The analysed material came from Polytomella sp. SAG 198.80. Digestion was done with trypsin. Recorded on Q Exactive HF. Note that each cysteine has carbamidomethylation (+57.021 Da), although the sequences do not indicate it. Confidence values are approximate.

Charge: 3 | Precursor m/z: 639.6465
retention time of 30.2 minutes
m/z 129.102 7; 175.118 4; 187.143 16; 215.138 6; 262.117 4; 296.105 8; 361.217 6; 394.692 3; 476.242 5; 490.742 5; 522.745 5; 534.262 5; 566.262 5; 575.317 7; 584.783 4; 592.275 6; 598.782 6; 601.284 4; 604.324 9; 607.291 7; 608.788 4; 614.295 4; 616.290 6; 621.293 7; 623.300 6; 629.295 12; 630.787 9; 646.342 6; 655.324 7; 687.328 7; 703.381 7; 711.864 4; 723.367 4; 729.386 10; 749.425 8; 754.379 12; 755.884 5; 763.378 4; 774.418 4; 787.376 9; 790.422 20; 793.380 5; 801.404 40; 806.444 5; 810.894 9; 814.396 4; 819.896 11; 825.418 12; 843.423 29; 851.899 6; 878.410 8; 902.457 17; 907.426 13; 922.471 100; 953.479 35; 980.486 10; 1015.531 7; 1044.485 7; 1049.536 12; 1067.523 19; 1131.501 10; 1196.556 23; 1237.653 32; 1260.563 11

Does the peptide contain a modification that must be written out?
Yes, oxidation on M11.

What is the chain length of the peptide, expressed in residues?
Its length is 17 residues.

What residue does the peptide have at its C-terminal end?
Arginine [R].

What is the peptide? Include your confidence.
TLESLLESHNM(ox)AVDVSR - 99%

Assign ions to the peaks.
175.118 (y1); 187.143 (a2); 215.138 (b2); 361.217 (y3); 476.242 (y4); 522.745 (y9(2+)); 534.262 (y10-CH4SO(2+)); 566.262 (y10(2+)); 575.317 (y5); 598.782 (y11-CH4SO(2+)); 630.787 (y11(2+)); 646.342 (y6); 655.324 (y12-CH4SO(2+)); 687.328 (y12(2+)); 729.386 (y7-CH4SO); 787.376 (y14(2+)); 793.380 (y7); 819.896 (b15-NH3(2+)); 843.423 (y8-CH4SO); 851.899 (y15(2+)); 907.426 (y8); 980.486 (y9-CH4SO); 1044.485 (y9); 1067.523 (y10-CH4SO); 1131.501 (y10); 1196.556 (y11-CH4SO); 1260.563 (y11)

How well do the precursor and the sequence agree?
Error in ppm: -6.9 (calculated m/z 639.6509).

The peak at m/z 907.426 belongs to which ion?
m/z 907.426 is y8: the last 8 residues (NMAVDVSR), charge 1+.

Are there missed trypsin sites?
No, none.